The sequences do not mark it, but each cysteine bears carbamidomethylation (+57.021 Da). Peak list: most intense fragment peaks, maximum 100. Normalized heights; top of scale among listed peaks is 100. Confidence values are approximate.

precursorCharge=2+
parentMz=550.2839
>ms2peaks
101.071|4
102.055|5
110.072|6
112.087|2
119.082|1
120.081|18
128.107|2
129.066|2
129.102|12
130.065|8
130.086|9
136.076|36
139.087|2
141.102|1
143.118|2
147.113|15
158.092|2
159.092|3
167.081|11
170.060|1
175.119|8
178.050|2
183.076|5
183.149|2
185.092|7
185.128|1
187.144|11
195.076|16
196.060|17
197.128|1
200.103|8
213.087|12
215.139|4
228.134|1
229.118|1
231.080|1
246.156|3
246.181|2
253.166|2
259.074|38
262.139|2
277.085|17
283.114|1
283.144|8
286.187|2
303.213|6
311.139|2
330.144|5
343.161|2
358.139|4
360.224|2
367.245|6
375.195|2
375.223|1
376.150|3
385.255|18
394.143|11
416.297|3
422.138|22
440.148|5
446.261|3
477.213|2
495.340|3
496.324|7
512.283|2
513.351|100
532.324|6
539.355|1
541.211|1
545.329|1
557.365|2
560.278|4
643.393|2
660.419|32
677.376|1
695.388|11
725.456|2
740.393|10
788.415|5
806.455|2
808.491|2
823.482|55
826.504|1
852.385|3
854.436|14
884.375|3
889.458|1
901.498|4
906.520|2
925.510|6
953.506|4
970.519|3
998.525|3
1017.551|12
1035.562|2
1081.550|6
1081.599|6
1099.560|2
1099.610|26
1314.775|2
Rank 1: EM[+15.9949]YFPIRK
Certainty: 50%
Could also be: EM[+15.9949]YFPLRK, 50%
Measured neutral mass: 1098.553 Da
Assignments for the leading candidate:
m/z 147.11: y1
m/z 303.21: y2
m/z 416.30: y3
m/z 513.35: y4
m/z 660.42: y5
m/z 823.48: y6
m/z 970.52: y7
m/z 277.09: b2
m/z 440.15: b3
m/z 129.10: y1-H2O
m/z 130.09: y1-NH3
m/z 286.19: y2-NH3
m/z 495.34: y4-H2O
m/z 496.32: y4-NH3
m/z 643.39: y5-NH3
m/z 806.46: y6-NH3
m/z 906.52: y7-CH4SO
m/z 213.09: b2-CH4SO
m/z 259.07: b2-H2O
m/z 376.15: b3-CH4SO
m/z 422.14: b3-H2O
m/z 889.46: b7-CH4SO
m/z 102.06: a1
m/z 1099.56: parent
m/z 283.14: internal-YF-CO
m/z 311.14: internal-YF
m/z 367.25: internal-PIR
m/z 112.09: Imm-R-NH3
m/z 120.08: Imm-F
m/z 136.08: Imm-Y

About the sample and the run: organism=Nicotiana benthamiana. Experimental condition: material: leaf; extract: streptavidin-enriched biotinylated proteins; treatment: biotin labelling; method: Q Exactive HF, top7; pooled peak list. The protease here was trypsin. Fragments with a clear isotope pattern were recalculated as singly charged ions.